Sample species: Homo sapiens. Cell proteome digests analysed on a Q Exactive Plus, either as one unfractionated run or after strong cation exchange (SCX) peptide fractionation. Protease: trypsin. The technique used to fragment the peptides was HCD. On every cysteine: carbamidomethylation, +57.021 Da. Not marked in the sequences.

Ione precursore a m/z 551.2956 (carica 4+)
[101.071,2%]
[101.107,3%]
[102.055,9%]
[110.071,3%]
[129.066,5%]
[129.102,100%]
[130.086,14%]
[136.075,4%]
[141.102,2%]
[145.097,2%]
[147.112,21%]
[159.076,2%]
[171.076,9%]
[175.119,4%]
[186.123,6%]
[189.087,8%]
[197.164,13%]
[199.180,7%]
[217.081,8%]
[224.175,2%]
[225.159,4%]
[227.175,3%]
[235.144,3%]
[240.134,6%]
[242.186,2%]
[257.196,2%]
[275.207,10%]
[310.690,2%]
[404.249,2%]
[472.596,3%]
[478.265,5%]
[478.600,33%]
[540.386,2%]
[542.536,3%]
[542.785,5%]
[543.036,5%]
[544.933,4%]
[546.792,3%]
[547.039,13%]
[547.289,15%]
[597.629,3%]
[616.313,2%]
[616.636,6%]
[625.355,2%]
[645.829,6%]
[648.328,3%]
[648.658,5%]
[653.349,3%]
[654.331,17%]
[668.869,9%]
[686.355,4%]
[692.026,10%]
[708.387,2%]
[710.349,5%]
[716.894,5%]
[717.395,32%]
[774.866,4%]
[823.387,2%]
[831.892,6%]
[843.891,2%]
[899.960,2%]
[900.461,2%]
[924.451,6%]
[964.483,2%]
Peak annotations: y1+ +K = 147.112, y2+ +K = 275.207, y3+ +E = 404.249, y10++ = 645.829, y11++ +E = 710.349, y12++ +E = 774.866, y13++ +N = 831.892, y14+++ +K = 597.629, y15++ +G = 924.451, y15+++ = 616.636, y16+++ +L = 654.331, y17+++ +I = 692.026, b2+ +KI = 242.186, b5+ +LGK = 540.386, b15++ = 899.960, b16++ +E = 964.483, y1-H2O+ = 129.102, y1-NH3+ = 130.086, y2-H2O+ = 257.196, y13-NH3++ = 823.387, b2-H2O+ = 224.175, b2-NH3+ = 225.159, a1+ = 101.107, precursor-H2O++++ = 546.792, precursor-NH3++++ = 547.039, E immonium = 102.055, precursor-NH3++++ 13C = 547.289, b15++ 13C = 900.461
Leading candidate: KILGKNEETLREEEEEKK
Probability: 99%
Molecular formula: C93H160N26O35 | Mass error: -0.3 ppm | Explained intensity: 56% | Taxon: Homo sapiens | Stretches of unproven order: T9-E15